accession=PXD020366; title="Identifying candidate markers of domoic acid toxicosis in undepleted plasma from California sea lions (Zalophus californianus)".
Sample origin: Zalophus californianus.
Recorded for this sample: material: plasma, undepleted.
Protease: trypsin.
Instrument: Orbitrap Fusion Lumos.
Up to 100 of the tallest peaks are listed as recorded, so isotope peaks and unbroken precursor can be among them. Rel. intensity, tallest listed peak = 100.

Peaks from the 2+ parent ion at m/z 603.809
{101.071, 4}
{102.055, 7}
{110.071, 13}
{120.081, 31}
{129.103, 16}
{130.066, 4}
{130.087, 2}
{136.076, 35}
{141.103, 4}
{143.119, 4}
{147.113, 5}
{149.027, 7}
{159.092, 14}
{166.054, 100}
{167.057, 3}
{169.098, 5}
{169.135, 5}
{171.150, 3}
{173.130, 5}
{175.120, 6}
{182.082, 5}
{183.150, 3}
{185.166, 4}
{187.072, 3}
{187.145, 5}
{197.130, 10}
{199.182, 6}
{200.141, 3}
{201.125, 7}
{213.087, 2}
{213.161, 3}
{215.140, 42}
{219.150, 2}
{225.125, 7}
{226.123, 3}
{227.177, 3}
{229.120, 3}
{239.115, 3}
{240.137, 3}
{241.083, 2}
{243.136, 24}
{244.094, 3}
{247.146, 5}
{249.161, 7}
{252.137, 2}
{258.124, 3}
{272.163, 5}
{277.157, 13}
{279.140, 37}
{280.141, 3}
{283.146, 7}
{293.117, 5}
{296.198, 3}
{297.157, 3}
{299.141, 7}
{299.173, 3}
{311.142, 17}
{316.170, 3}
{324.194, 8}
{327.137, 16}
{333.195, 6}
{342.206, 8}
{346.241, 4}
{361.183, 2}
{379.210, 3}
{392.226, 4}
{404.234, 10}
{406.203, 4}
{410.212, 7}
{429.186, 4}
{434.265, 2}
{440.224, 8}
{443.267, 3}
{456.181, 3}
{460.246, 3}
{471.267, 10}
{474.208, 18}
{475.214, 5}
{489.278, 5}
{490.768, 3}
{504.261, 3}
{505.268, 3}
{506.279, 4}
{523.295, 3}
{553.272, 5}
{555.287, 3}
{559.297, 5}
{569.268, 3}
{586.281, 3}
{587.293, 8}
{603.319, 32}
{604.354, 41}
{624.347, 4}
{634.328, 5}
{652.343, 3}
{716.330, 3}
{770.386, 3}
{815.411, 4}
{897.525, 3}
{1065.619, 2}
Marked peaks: 166.054 (y1); 279.140 (y2); 392.226 (y3); 555.287 (y4); 243.136 (b2); 342.206 (b3); 489.278 (b4); 652.343 (b5); 815.411 (b6); 225.125 (b2-H2O); 324.194 (b3-H2O); 471.267 (b4-H2O); 634.328 (b5-H2O); 102.055 (a1); 215.140 (a2); 624.347 (a5); 185.166 (int(LV-CO)); 199.182 (int(LI-CO)); 213.161 (int(LV)); 219.150 (int(VF-CO)); 227.177 (int(LI)); 247.146 (int(VF)); 249.161 (int(YL-CO)); 277.157 (int(YL)); 283.146 (int(FY-CO)); 299.141 (int(YY-CO)); 311.142 (int(FY)); 327.137 (int(YY)); 410.212 (int(VFY)); 440.224 (int(YYL)); 474.208 (int(FYY)); 523.295 (int(LVFY)); 587.293 (int(FYYL)); 120.081 (Imm-F); 136.076 (Imm-Y); 167.057 (y1 iso1); 280.141 (y2 iso1); 475.214 (int(FYY) iso1)
Top candidate: ELVFYYLIM[+15.9949]
Confidence: 99%
PTMs: oxidation on M9; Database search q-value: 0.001; Neutral mass: 1205.603 Da; Peptide ends: one end was not made by the enzyme; Stretches of unproven order: E1-L2